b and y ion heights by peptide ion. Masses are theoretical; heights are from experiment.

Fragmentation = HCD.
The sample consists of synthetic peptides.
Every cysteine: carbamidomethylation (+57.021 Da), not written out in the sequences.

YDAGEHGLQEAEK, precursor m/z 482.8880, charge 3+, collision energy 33
147.113,59 (y1)
276.155,25 (y2)
279.098,40 (b2)
347.193,35 (y3)
350.135,1 (b3)
456.233,85 (y8^2)
476.235,19 (y4)
520.754,5 (y9^2)
549.265,32 (y10^2)
584.783,75 (y11^2)
604.294,16 (y5)
642.297,64 (y12^2)
717.378,14 (y6)
730.279,1 (b7)
774.399,100 (y7)
843.363,2 (b8)
911.458,36 (y8)
971.422,2 (b9)
1040.501,4 (y9)
1097.522,8 (y10)
1100.464,2 (b10)

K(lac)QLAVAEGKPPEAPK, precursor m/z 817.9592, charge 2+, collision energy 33
147.113,8 (y1)
244.166,21 (y2)
315.203,8 (y3)
329.182,64 (b2)
442.266,44 (b3)
513.303,17 (b4)
541.298,6 (y5)
612.372,6 (b5)
638.351,100 (y6)
653.872,4 (y13^2)
766.446,4 (y7)
812.451,4 (b7)
823.467,19 (y8)
952.510,17 (y9)
1023.547,40 (y10)
1094.620,2 (b10)
1122.615,24 (y11)
1193.652,21 (y12)
1306.737,22 (y13)
1391.753,3 (b13)

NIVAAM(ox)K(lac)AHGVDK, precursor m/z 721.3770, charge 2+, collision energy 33
147.113,10 (y1)
228.134,100 (b2)
262.140,16 (y2)
327.203,33 (b3)
361.208,3 (y3)
398.240,8 (b4)
418.230,15 (y4)
469.277,3 (b5)
522.761,4 (y9^2)
555.289,20 (y5)
558.279,4 (y10^2)
607.814,7 (y11^2)
626.326,14 (y6)
826.442,8 (y7)
973.477,7 (y8)
1044.514,11 (y9)
1115.551,19 (y10)
1214.620,7 (y11)

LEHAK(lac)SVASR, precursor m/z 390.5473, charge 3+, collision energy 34
175.119,78 (y1)
226.119,3 (b4^2)
243.134,4 (b2)
262.151,22 (y2)
326.177,3 (b5^2)
333.188,100 (y3)
369.693,3 (b6^2)
380.193,33 (b3)
432.257,26 (y4)
451.230,16 (b4)
464.254,9 (y8^2)
519.289,44 (y5)
651.346,8 (b5)
719.405,13 (y6)
738.378,7 (b6)
790.442,29 (y7)

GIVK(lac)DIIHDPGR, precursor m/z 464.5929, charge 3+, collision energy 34
165.100,1 (y3^2)
171.113,13 (b2)
175.119,17 (y1)
232.140,1 (y2)
291.143,11 (y5^2)
329.193,100 (y3)
347.685,3 (y6^2)
404.227,1 (y7^2)
444.220,9 (y4)
461.741,4 (y8^2)
561.799,11 (y9^2)
581.279,18 (y5)
611.333,5 (y10^2)
694.363,12 (y6)
807.447,5 (y7)
922.474,15 (y8)
1122.590,2 (y9)

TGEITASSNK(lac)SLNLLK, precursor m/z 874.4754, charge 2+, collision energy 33
147.113,19 (y1)
159.076,40 (b2)
260.197,14 (y2)
288.119,100 (b3)
373.281,6 (y3)
401.203,10 (b4)
487.324,22 (y4)
501.303,2 (y8^2)
502.251,7 (b5)
573.288,4 (b6)
600.408,11 (y5)
660.320,2 (b7)
687.440,23 (y6)
887.556,11 (y7)
1001.599,13 (y8)
1061.511,3 (b10)
1088.631,25 (y9)
1175.663,63 (y10)
1246.700,45 (y11)
1347.748,64 (y12)
1488.754,3 (b14)

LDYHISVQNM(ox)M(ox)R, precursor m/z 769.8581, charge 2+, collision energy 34
175.119,41 (y1)
229.118,24 (b2)
529.241,100 (b4)
583.233,14 (y4)
642.325,46 (b5)
729.357,22 (b6)
897.392,66 (y7)
1010.476,39 (y8)

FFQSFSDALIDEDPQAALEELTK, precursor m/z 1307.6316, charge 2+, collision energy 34
147.113,6 (y1)
248.160,20 (y2)
295.144,22 (b2)
361.245,15 (y3)
423.203,14 (b3)
490.287,22 (y4)
510.235,8 (b4)
619.330,24 (y5)
732.414,26 (y6)
803.451,24 (y7)
874.488,18 (y8)
930.399,5 (b8)
1002.547,4 (y9)
1043.483,4 (b9)
1099.599,100 (y10)
1214.626,10 (y11)
1343.669,13 (y12)
1458.696,31 (y13)
1571.780,16 (y14)
1684.864,5 (y15)
1755.901,5 (y16)

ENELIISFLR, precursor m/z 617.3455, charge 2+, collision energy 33
175.119,33 (y1)
244.093,23 (b2)
288.203,12 (y2)
318.197,2 (y5^2)
373.135,24 (b3)
435.271,9 (y3)
486.219,7 (b4)
522.303,50 (y4)
599.304,3 (b5)
635.388,100 (y5)
748.472,94 (y6)
861.556,37 (y7)
990.598,26 (y8)
1104.641,3 (y9)

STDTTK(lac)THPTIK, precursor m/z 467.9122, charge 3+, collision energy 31
147.113,59 (y1)
189.087,100 (b2)
229.652,1 (y4^2)
260.197,18 (y2)
298.182,1 (y5^2)
348.706,6 (y6^2)
361.245,10 (y3)
405.162,3 (b4)
448.764,19 (y7^2)
458.297,82 (y4)
499.287,49 (y8^2)
506.209,5 (b5)
549.811,47 (y9^2)
595.356,23 (y5)
607.325,71 (y10^2)
657.849,8 (y11^2)
696.404,38 (y6)
896.520,25 (y7)
997.568,20 (y8)
1098.615,2 (y9)
1142.532,1 (b10)

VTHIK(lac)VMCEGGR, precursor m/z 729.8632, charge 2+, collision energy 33
175.119,16 (y1)
201.123,4 (b2)
289.162,18 (y3)
338.182,100 (b3)
418.204,9 (y4)
451.266,37 (b4)
651.382,23 (b5)
750.451,10 (b6)

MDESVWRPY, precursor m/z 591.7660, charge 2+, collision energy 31
182.081,5 (y1)
247.075,75 (b2)
279.134,31 (y2)
376.117,8 (b3)
404.211,4 (y6^2)
435.235,27 (y3)
463.149,9 (b4)
468.732,1 (y7^2)
621.314,100 (y4)
720.383,45 (y5)
807.415,91 (y6)
904.398,20 (b7)
936.457,51 (y7)
1051.484,46 (y8)